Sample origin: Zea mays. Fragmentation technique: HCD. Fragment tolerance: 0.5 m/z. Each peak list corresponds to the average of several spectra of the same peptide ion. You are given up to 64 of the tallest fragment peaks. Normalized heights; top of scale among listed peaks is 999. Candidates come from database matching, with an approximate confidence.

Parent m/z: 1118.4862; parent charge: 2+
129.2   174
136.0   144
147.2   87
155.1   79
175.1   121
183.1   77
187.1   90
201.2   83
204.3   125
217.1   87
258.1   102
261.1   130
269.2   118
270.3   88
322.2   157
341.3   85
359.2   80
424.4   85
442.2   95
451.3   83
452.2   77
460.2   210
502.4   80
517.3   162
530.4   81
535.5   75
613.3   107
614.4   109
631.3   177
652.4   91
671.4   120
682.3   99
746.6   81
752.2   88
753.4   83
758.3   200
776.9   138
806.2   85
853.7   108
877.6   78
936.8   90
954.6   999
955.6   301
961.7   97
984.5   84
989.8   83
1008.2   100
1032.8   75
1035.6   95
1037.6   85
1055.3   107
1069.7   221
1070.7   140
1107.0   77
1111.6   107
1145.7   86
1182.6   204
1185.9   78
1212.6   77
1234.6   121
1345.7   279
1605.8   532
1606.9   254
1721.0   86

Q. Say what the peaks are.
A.
- b2-NH3, 155.1
- y1, 175.1
- b3, 269.2
- y2, 322.2
- y3, 451.3
- y9++, 535.5
- b6-H2O, 613.3
- y4, 614.4
- b6, 631.3
- y5, 671.4
- y6, 758.3
- y8, 954.6
- y8 M+1, 955.6
- y16++, 984.5
- y9, 1069.7
- y9 M+1, 1070.7
- y10, 1182.6
- y11, 1345.7
- y13, 1605.8
- y13 M+1, 1606.9
- y14, 1721.0

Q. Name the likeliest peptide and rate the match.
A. NGPC[+57.0215]SDPYYIDPVSGYEFR
Conf.: very high

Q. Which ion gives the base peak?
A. m/z 954.6 = y8; the last 8 residues (PVSGYEFR), charge 1+.

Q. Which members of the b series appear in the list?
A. b3 and b6.

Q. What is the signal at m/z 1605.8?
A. The peak at m/z 1605.8 belongs to y13, i.e. the last 13 residues (PYYIDPVSGYEFR), charge 1+.

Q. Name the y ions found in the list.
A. y1, y2, y3, y4, y5, y6, y8, y9, y10, y11, y13, y14 and y16.